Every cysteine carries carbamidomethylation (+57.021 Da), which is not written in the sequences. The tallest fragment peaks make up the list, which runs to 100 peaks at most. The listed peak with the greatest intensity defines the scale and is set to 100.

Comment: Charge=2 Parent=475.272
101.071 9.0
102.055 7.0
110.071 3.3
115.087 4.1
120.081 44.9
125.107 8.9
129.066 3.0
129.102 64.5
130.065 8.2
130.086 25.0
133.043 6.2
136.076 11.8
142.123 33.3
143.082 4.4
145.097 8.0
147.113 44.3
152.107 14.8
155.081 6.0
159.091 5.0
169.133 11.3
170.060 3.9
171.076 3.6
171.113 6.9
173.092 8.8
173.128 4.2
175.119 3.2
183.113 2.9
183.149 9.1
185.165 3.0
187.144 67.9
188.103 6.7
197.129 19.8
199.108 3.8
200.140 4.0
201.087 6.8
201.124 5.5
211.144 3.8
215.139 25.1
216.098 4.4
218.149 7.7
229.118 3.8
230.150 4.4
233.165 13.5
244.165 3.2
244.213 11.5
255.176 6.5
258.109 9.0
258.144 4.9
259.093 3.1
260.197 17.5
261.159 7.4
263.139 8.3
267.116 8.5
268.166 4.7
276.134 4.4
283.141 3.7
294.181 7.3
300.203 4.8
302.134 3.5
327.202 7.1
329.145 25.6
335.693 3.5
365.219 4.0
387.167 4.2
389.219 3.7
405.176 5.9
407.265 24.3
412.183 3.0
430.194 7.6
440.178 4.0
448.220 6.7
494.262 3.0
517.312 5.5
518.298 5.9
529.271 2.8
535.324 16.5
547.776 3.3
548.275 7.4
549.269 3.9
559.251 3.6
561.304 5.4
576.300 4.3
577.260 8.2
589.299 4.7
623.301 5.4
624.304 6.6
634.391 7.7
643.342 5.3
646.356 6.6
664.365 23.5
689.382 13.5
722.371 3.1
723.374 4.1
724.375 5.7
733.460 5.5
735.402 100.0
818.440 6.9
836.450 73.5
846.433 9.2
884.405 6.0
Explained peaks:
| m/z | ion |
|---|---|
| 147.11 | y1 |
| 260.20 | y2 |
| 407.27 | y3 |
| 535.32 | y4 |
| 268.17 | y4++ |
| 664.37 | y5 |
| 735.40 | y6 |
| 836.45 | y7 |
| 215.14 | b2 |
| 129.10 | y1-H2O |
| 130.09 | y1-NH3 |
| 517.31 | y4-H2O |
| 518.30 | y4-NH3 |
| 646.36 | y5-H2O |
| 818.44 | y7-H2O |
| 197.13 | b2-H2O |
| 187.14 | a2 |
| 145.10 | TA-CO internal |
| 155.08 | TA-H2O internal |
| 173.09 | TA internal |
| 201.09 | AE internal |
| 233.17 | FL-CO internal |
| 258.11 | EQ internal |
| 261.16 | FL internal |
| 276.13 | QF internal |
| 302.13 | TAE internal |
| 329.15 | AEQ internal |
| 387.17 | EQF-H2O internal |
| 389.22 | QFL internal |
| 405.18 | EQF internal |
| 430.19 | TAEQ internal |
| 101.07 | immonium Q |
| 102.06 | immonium E |
| 120.08 | immonium F |
Interpretation: LTAEQFLK
Confidence: 99%
Theoretical neutral mass: 948.5280 Da
Matched intensity: 64%
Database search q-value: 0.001
Taxon: Entamoeba histolytica
Stretches of unproven order: none

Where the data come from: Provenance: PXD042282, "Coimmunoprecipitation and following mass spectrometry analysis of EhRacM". Species sampled: Entamoeba histolytica HM-1:IMSS. Conditions of this sample: strain: HM-1:IMSS; material: trophozoites; genotype: HA-EhRacM overexpression; treatment: DSP crosslinking; medium: BIS medium; extract: anti-HA co-immunoprecipitation eluate. The enzyme used for digestion was trypsin. Instrument used: Orbitrap Fusion Lumos.